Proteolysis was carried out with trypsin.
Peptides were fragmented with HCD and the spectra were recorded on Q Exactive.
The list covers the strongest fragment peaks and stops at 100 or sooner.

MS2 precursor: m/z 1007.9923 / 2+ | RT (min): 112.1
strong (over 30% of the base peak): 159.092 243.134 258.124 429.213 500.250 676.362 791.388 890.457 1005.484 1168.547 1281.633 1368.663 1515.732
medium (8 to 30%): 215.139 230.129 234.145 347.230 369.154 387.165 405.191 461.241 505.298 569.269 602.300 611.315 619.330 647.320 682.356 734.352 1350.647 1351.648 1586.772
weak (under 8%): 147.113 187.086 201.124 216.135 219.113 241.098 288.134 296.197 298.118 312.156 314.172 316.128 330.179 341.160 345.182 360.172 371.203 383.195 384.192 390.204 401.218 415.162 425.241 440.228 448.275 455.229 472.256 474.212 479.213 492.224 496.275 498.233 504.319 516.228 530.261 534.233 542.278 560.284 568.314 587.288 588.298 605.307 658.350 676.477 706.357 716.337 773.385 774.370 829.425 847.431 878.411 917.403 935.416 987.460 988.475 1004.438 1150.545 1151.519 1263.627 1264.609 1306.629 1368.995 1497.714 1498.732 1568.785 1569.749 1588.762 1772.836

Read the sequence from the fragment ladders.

Neutral mass 2013.970 Da (precursor m/z 1007.9923, 2+).

The y-ion series, read from the C-terminus, with a start of 19.018 (water plus a proton):
y1 147.113: +128.095 = K
y2 234.145: +87.032 = S
y3 347.230: +113.085 = L/I
y4 448.275: +101.045 = T
y5 505.298: +57.023 = G
y7 676.362: +171.064 = a gap that may be G + N (this step gives no order)
y8 791.388: +115.026 = D
y9 890.457: +99.069 = V
y10 1005.484: +115.027 = D
y11 1168.547: +163.063 = Y
y12 1281.633: +113.086 = L/I
y13 1368.663: +87.030 = S
y14 1515.732: +147.069 = F
y15 1586.772: +71.040 = A
y16 1772.836: +186.064 = W
Mass difference, last y ion to MH+: 242.14 = a gap that may be E + L/I, or K + N (this step gives no order)

With a proton (1.007) as the starting point, the b ladder from the N-terminus reads:
b2 243.134: +242.127 = a gap that may be E + L/I, or K + N (this step gives no order)
b3 429.213: +186.079 = W
b4 500.250: +71.037 = A
b5 647.320: +147.070 = F
b6 734.352: +87.032 = S
b7 847.431: +113.079 = L/I

Result: [gap 242.127]WAFSLYDVD[gap 171.064]GTLSK, incomplete where a mass is shown. L stands for leucine or isoleucine, which have the same mass.

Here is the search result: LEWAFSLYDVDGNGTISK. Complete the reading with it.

242.127: LE, 242.127 by calculation
171.064: GN, 171.064 by calculation
The peptide's calculated mass is 2013.968 Da.

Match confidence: near certain
Assignments:
* 147.11 = y1
* 159.09 = W immonium
* 201.12 = internal SL
* 215.14 = a2
* 216.14 = y2-H2O
* 219.11 = internal AF
* 230.13 = internal WA-CO
* 234.15 = y2
* 243.13 = b2
* 258.12 = internal WA
* 288.13 = internal EW-CO
* 298.12 = internal EW-H2O
* 316.13 = internal EW
* 347.23 = y3
* 369.15 = internal EWA-H2O
* 387.17 = internal EWA
* 401.22 = a3
* 405.19 = internal WAF
* 429.21 = b3
* 448.28 = y4
* 472.26 = a4
* 479.21 = internal SLYD
* 492.22 = internal WAFS
* 500.25 = b4
* 505.30 = y5
* 534.23 = internal EWAF
* 647.32 = b5
* 658.35 = y7-H2O
* 676.36 = y7
* 706.36 = a6
* 716.34 = b6-H2O
* 734.35 = b6
* 773.39 = y8-H2O
* 791.39 = y8
* 829.43 = b7-H2O
* 847.43 = b7
* 878.41 = y16-NH3++
* 890.46 = y9
* 1005.48 = y10
* 1150.55 = y11-H2O
* 1151.52 = y11-NH3
* 1168.55 = y11
* 1263.63 = y12-H2O
* 1264.61 = y12-NH3
* 1281.63 = y12
* 1350.65 = y13-H2O
* 1351.65 = y13-NH3
* 1368.66 = y13
* 1497.71 = y14-H2O
* 1515.73 = y14
* 1569.75 = y15-NH3
* 1586.77 = y15
* 1772.84 = y16